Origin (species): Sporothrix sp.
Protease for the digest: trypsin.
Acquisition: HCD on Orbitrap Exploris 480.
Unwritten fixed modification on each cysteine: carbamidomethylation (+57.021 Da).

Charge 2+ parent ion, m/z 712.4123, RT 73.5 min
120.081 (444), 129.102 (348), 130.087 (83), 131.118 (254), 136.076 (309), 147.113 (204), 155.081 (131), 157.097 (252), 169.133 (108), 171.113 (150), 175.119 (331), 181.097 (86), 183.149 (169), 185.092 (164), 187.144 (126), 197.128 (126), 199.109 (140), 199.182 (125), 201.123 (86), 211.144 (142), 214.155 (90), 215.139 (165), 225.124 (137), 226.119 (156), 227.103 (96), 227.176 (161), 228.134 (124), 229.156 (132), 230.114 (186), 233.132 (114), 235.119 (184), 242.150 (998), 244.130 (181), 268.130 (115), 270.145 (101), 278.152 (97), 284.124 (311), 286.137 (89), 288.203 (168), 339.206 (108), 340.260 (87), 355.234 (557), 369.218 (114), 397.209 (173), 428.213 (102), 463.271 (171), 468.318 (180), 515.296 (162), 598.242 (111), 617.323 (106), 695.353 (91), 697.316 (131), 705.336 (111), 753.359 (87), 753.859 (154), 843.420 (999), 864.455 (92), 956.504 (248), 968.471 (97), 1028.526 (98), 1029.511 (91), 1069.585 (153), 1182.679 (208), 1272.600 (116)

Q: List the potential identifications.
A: LQILLPEGAENVK
Chance of being right: 0.99

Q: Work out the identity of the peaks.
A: 129.102 = y1-18 | 130.087 = y1-17 | 147.113 = y1 | 214.155 = a2 | 225.124 = b2-17 | 229.156 = y2-17 | 242.150 = b2 | 284.124 = internal PEG | 340.260 = internal ILL | 355.234 = b3 | 397.209 = internal LPEG | 468.318 = b4 | 598.242 = internal PEGAEN | 617.323 = y6 | 843.420 = y8 | 956.504 = y9 | 1069.585 = y10 | 1182.679 = y11

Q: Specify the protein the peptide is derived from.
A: Dolichyl-diphosphooligosaccharide--protein glycosyltransferase subunit 1 (OST1, A0ABP0BGZ3, Sporothrix eucalyptigena), residues 372 to 384 (not unique: other genes encoding it, 1).